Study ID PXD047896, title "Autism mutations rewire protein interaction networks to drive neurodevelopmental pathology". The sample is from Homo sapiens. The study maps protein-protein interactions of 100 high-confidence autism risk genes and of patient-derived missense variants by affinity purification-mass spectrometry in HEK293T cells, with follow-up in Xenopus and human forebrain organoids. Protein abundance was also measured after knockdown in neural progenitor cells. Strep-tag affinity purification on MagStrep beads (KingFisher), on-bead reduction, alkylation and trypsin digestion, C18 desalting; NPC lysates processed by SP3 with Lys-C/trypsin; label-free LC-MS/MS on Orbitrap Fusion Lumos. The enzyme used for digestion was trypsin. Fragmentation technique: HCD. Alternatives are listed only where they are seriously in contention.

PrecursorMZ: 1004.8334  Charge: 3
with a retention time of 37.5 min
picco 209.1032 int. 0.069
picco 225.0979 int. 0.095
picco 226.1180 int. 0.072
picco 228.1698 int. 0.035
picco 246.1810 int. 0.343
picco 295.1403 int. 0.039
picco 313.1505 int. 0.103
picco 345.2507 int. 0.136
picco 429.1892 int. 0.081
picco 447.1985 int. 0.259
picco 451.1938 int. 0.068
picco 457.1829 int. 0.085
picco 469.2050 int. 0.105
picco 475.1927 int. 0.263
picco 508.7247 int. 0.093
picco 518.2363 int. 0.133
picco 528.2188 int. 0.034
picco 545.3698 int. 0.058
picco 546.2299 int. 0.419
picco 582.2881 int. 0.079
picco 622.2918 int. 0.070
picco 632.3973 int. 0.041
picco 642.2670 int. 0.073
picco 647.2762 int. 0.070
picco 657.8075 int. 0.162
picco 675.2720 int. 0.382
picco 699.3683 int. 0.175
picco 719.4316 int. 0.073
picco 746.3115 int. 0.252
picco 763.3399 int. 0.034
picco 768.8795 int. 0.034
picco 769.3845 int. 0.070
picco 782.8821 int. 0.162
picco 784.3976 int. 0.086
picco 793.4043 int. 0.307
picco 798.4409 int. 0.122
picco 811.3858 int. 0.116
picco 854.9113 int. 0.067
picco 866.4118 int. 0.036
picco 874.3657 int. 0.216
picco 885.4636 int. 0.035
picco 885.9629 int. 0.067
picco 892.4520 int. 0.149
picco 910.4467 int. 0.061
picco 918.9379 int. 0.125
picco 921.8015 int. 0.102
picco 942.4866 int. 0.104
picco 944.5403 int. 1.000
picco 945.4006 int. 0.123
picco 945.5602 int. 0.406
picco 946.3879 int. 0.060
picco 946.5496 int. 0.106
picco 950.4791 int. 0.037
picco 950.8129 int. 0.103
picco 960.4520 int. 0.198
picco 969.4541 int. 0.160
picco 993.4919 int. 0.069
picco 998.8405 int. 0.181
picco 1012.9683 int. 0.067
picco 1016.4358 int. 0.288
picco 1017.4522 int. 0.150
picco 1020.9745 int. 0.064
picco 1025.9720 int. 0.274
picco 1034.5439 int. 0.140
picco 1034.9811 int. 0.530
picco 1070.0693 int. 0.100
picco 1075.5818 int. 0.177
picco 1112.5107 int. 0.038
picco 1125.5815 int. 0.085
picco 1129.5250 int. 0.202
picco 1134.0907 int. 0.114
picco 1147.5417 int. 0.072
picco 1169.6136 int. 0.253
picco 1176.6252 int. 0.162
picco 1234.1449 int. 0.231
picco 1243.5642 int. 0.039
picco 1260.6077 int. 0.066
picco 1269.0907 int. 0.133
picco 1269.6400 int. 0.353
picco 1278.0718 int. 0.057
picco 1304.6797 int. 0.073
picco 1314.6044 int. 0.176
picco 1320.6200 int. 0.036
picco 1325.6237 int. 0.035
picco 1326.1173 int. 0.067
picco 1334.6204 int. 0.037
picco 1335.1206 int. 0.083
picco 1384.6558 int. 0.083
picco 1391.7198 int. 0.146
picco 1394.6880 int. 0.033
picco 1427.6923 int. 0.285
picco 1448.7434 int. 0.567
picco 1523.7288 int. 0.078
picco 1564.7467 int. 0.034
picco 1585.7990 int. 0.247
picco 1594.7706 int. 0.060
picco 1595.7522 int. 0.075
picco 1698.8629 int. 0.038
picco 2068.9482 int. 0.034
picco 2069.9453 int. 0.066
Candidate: YSSHAEAQAAINALHGSQTMPGASSSLVVK
Chance of being right: 99%
Modified residues: none | Formula: C128H206N38O44S | Explained intensity: 83% | Bond coverage: 25 of 29 | Source protein: CUGBP Elav-like family member 4 (CELF4, Q9BZC1) | Position in protein: 199-228 | Protein's organism: Homo sapiens | Order not fixed by the main ion series: P21-A23, V29-K30
Peak labels: 944.54 [y10] | 1448.74 [y15] | 1034.98 [b20++] | 546.23 [b5] | 675.27 [b6] | 1269.64 [y26++] | 246.18 [y2] | 793.40 [y16++] | 1016.44 [b10] | 1427.69 [b14] | 1025.97 [b20-H2O++] | 475.19 [b4] | 447.20 [a4] | 1169.61 [y24++] | 746.31 [b7] | 1585.80 [y16] | 1234.14 [y25++] | 874.37 [b8] | 1129.53 [b11] | 960.45 [b19-H2O++] | 998.84 [precursor-H2O+++] | 1075.58 [y11] | 1314.60 [b13] | 657.81 [b13++] | 782.88 [b15++] | 1176.63 [y12] | 969.45 [b19++] | 892.45 [y27+++] | 1391.72 [y14] | 1034.54 [y21++] | 345.25 [y3] | 518.24 [a5] | 1269.09 [b26-H2O++] | 918.94 [b18++] | 945.40 [b9] | 811.39 [b16++] | 1134.09 [y23++] | 942.49 [y19++] | 313.15 [internal PGAS] | 950.81 [y29+++ M+1] | 1070.07 [y22++] | 225.10 [internal SH] | 508.72 [b10++] | 784.40 [y16-H2O++] | 1125.58 [y23-NH3++] | 457.18 [b4-H2O] | 1335.12 [b27++ M+1] | 1304.68 [y13] | 719.43 [y7] | 1147.54 [b23++] | 226.12 [internal PGA] | 647.28 [a6] | 622.29 [b12++] | 209.10 [internal HA] | 854.91 [b17++] | 885.96 [y18++ M+1] | 1326.12 [b27-NH3++] | 2069.95 [b20 M+1] | 545.37 [y5] | 1278.07 [b26++] | 632.40 [y6] | 1243.56 [b12] | 1698.86 [y17] | 1112.51 [b11-NH3] | 1334.62 [b27++] | 950.48 [y29+++] | 1325.62 [b27-H2O++] | 228.17 [y2-H2O] | 885.46 [y18++] | 1564.75 [b15] | 2068.95 [b20] | 528.22 [b5-H2O]